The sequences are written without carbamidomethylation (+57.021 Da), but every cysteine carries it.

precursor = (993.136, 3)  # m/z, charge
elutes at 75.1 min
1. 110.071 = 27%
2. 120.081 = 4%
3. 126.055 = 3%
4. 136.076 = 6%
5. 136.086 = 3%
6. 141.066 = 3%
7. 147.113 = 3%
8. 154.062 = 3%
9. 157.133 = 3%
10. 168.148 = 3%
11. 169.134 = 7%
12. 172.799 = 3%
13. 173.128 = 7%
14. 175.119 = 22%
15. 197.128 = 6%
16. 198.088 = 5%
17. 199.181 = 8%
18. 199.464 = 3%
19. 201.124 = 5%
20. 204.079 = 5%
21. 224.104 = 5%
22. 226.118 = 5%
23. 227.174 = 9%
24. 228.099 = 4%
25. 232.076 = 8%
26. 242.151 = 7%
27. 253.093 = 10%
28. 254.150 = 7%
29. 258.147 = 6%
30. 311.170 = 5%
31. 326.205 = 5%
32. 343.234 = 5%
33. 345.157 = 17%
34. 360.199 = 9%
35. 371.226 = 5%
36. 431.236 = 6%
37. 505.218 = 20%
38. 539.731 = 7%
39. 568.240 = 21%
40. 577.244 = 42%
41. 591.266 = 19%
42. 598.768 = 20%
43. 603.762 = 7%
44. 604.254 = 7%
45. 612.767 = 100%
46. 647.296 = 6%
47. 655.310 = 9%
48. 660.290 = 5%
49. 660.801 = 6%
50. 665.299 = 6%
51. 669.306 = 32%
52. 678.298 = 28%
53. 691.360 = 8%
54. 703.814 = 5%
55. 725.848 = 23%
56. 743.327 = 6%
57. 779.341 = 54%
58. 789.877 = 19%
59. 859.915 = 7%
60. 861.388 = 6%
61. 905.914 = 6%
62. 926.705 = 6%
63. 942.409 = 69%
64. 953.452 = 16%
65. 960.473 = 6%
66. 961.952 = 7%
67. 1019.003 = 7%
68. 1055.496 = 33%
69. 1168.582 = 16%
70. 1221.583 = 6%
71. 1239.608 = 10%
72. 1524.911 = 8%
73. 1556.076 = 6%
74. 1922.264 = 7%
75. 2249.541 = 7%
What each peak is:
* 175.119 = y1
* 360.199 = y3
* 431.236 = y4
* 591.266 = y5
* 678.298 = y6
* 779.341 = y7
* 942.409 = y8
* 1055.496 = y9
* 1168.582 = y10
* 1239.608 = y11
* 253.093 = b2
* 505.218 = b8++
* 577.244 = b10++
* 612.767 = b11++
* 669.306 = b12++
* 725.848 = b13++
* 789.877 = b14++
* 961.952 = b17++
* 660.290 = y6-H2O
* 539.731 = b9-H2O++
* 568.240 = b10-H2O++
* 603.762 = b11-H2O++
* 604.254 = b11-NH3++
* 660.801 = b12-NH3++
* 861.388 = b15-NH3++
* 953.452 = b17-NH3++
* 199.181 = internal LL-CO
* 204.079 = internal CA-CO
* 227.174 = internal LL
* 232.076 = internal CA
* 242.151 = internal LQ
* 345.157 = internal CAL
* 110.071 = H immonium
* 136.076 = Y immonium
Possible sequences: {"HDDRLNEESGALLQCALLYTSCAGQR": "firm, 99%"}
Theoretical neutral mass: 2976.3818 Da; Intensity explained: 74%; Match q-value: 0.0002; Species: Homo sapiens; Neutral mass: 2976.386 Da

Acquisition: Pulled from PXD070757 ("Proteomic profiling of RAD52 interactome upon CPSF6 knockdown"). Biological source: Homo sapiens. Sample details: strain: HEK293T; material: cells; genotype: control shRNA; extract: anti-FLAG immunoprecipitation. For digestion, trypsin was used. Acquisition details: instrument Q Exactive, fragmentation HCD.